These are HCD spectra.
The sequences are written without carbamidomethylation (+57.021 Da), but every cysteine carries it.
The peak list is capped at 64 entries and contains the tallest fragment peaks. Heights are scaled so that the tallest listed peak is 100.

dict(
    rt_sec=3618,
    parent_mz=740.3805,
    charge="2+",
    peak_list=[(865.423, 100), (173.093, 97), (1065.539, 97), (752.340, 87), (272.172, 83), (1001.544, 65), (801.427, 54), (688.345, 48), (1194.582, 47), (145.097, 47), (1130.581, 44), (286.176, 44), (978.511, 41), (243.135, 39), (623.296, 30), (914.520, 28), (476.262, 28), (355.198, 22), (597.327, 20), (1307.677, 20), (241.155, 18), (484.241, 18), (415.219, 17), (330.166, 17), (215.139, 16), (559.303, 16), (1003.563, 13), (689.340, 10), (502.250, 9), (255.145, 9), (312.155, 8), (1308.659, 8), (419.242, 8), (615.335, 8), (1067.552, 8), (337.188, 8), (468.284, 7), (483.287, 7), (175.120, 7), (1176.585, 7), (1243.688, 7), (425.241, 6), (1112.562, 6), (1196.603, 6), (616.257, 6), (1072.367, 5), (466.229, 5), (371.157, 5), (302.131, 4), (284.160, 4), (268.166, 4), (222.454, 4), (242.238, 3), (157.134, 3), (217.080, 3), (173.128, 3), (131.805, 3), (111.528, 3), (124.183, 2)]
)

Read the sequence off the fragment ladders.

The precursor ion at m/z 740.3805 carries charge 2+, so its neutral mass is 1478.746 Da.

Take water plus a proton (19.018) as the start and read the y series from the C-terminus:
y1 175.120: +156.102 = R
y2 272.172: +97.052 = P
y3 419.242: +147.070 = F
y4 476.262: +57.020 = G
y5 623.296: +147.034 = M(+15.99)
y6 752.340: +129.044 = E
y7 865.423: +113.083 = L/I
y8 978.511: +113.088 = L/I
y9 1065.539: +87.028 = S
y10 1194.582: +129.043 = E
y11 1307.677: +113.095 = L/I
Remainder from the last y ion to MH+: 172.08 = perhaps A + T (order unknown)

Beginning at a proton (1.007), read the b ions from the N-terminus:
b2 173.093: +172.086 = perhaps A + T (order unknown)
b3 286.176: +113.083 = L/I
b4 415.219: +129.043 = E
b5 502.250: +87.031 = S
b6 615.335: +113.085 = L/I

Sequence with mass gaps: (172.086 Da)LESLLEM[+15.9949]GFPR. Read L as L or I.

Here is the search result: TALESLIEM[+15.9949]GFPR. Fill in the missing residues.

The gap of 172.086 is TA, calculated 172.085.
Whole peptide: calculated 1478.744 Da, measured 1478.746.

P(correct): 99%
Identified fragments: [(145.097, "a2"), (173.093, "b2"), (175.120, "y1"), (215.139, "internal-LE-CO"), (217.080, "internal-ES"), (243.135, "internal-LE"), (255.145, "y2-NH3"), (268.166, "b3-H2O"), (272.172, "y2"), (286.176, "b3"), (312.155, "internal-LES-H2O"), (330.166, "internal-LES"), (415.219, "b4"), (419.242, "y3"), (476.262, "y4"), (484.241, "b5-H2O"), (502.250, "b5"), (559.303, "y5-CH4SO"), (597.327, "b6-H2O"), (615.335, "b6"), (623.296, "y5"), (688.345, "y6-CH4SO"), (752.340, "y6"), (801.427, "y7-CH4SO"), (865.423, "y7"), (978.511, "y8"), (1001.544, "y9-CH4SO"), (1065.539, "y9"), (1130.581, "y10-CH4SO"), (1194.582, "y10"), (1307.677, "y11")]